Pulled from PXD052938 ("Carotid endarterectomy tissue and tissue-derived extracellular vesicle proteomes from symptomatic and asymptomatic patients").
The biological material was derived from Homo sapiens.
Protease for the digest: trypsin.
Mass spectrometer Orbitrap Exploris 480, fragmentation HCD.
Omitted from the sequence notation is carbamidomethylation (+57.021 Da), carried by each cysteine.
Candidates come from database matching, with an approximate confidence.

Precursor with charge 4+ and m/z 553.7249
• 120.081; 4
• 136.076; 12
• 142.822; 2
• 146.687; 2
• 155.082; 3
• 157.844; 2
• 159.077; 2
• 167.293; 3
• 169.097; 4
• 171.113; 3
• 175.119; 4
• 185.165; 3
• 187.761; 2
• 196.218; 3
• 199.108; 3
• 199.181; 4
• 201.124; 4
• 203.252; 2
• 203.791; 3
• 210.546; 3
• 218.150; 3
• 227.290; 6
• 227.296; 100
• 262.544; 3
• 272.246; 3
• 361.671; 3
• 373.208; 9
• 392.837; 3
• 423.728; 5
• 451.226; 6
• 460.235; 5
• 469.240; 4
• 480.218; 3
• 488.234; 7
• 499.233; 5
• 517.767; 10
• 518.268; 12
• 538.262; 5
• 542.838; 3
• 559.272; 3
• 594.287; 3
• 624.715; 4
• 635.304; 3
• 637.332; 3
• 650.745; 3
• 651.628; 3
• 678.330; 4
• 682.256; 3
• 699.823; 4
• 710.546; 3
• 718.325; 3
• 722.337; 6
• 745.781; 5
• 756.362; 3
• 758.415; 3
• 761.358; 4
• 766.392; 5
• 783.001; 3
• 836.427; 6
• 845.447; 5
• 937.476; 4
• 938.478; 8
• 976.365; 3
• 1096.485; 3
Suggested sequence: M(ox)DDDSYSHHSGLEYADPEK
Confidence in the match: 90%
PTMs: oxidation on M1
Chemical formula: C92H130N24O38S
Calculated mass: 2210.8699 Da
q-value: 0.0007
Source protein: Caveolin-2 (CAV2, P51636)
Species: Homo sapiens
Neutral mass: 2210.870 Da
Fragment assignments:
| m/z | ion |
|---|---|
| 136.076 | Y immonium |
| 373.208 | y3 |
| 488.234 | y4 |
| 722.337 | y6 |
| 745.781 | b13++ |
| 624.715 | b11++ |
| 361.671 | y6++ |
| 559.272 | y5 |
Probably mixed in: APTAQVESFR/2 at m/z 553.29, with b2 169.097, y1 175.119, b5 469.240, y4 538.262, y5 637.332, y7 836.427, y8 937.476